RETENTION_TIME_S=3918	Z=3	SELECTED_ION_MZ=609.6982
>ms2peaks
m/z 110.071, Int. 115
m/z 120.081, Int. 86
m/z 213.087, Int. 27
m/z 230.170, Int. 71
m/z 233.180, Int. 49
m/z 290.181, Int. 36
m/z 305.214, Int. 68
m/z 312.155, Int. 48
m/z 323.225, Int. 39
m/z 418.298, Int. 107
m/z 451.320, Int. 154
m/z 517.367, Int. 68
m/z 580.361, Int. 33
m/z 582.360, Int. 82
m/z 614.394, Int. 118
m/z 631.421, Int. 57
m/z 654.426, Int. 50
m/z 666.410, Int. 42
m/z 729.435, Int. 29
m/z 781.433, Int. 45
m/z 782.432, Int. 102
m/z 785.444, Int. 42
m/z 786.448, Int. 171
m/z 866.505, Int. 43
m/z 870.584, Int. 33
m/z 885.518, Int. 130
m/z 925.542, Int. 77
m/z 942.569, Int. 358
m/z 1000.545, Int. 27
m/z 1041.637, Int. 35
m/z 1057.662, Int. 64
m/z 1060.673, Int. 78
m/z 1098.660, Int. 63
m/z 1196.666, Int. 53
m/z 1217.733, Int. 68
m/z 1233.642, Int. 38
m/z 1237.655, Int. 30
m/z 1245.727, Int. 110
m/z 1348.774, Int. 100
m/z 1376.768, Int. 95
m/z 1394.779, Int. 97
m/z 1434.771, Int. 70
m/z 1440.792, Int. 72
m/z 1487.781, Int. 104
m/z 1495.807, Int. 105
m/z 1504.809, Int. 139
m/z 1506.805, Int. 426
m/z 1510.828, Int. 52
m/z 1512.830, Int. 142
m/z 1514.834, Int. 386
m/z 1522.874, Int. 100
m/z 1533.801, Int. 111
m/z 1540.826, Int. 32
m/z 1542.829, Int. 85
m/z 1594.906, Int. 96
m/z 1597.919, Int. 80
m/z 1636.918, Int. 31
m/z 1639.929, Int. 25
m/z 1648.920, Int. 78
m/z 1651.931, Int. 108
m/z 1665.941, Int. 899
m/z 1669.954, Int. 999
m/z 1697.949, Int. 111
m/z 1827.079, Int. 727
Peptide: (+304.21)-GLRPVDVGFMK(+304.21) [almost certain]
Modifications: a TMTpro tag on the N-terminus and a TMTpro tag on K11 | Chemical formula: C71[13C]14H141N17[15N]4O20S | Monoisotopic mass: 1826.0734 Da | Precursor error: -0.3 ppm | Share of listed intensity explained: 33% | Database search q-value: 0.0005
Peak annotations:
ion	m/z
imm(F)	120.081
whole tag	305.214
internal PVD	312.155
y1	451.320
y2	582.360
b3-NH3	614.394
b3	631.421
y3	729.435
y4	786.448
y5	885.518
b6-NH3	925.542
b6	942.569
y6	1000.545
b7	1041.637
b8	1098.660
y8	1196.666
a9	1217.733
b9	1245.727
a10	1348.774
b10	1376.768
precursor	1827.079

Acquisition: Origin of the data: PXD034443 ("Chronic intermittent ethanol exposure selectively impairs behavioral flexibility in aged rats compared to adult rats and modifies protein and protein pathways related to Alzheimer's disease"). Biological source: Rattus norvegicus. The sample: material: hippocampus; time: aged (70 weeks old at start); tmt mix: ethanol gavage and water gavage rats; fraction: 5. Cleavage enzyme: trypsin. Measurements were performed with Q Exactive HF as the instrument.